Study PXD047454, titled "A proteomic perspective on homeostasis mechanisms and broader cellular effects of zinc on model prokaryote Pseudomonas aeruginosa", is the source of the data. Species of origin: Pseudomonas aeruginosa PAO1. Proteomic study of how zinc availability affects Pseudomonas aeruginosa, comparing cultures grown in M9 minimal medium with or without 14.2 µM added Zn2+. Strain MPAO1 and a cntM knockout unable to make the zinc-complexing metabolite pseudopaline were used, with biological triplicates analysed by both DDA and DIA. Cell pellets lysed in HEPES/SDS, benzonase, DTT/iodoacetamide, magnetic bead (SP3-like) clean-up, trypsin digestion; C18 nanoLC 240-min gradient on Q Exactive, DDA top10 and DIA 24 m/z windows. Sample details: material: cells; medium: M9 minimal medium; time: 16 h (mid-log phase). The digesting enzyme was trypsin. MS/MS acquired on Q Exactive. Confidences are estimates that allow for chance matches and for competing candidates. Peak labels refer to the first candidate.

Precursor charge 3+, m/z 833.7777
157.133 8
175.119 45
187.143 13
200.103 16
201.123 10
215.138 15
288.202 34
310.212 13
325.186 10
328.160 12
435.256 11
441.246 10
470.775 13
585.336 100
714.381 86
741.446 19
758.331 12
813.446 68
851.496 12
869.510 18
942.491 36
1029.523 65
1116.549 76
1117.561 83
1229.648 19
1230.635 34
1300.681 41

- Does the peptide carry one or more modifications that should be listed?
  Modifications to report: none.

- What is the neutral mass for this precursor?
  Mass (neutral) 2498.311 Da, computed as (m/z − 1.00728) × 3.

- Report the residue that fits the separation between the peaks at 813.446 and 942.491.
  Gap 129.045: glutamate (E), residue mass 129.043.

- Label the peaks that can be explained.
  175.119 [y1 +R] | 288.202 [y2 +L] | 585.336 [y5 +PAE] | 714.381 [y6 +E] | 813.446 [y7 +V] | 942.491 [y8 +E] | 1029.523 [y9 +S] | 1116.549 [y10 +S] | 1229.648 [y11 +L] | 1300.681 [y12 +A] | 215.138 [b2 +LT] | 741.446 [b7] | 869.510 [b9 +GA] | 310.212 [b3-H2O] | 851.496 [b9-H2O] | 187.143 [a2] | 200.103 [int. AQ] | 201.123 [int. LS] | 328.160 [int. GAAQ] | 1117.561 [y10 isotope]

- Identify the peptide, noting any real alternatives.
  LTLQTALGAAQMALSSEVEPAELR - 99%

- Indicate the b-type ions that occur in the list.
  b2, b7 and b9.

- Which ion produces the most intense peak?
  That's y5 at m/z 585.336, in other words the last 5 residues (PAELR), charge 1+.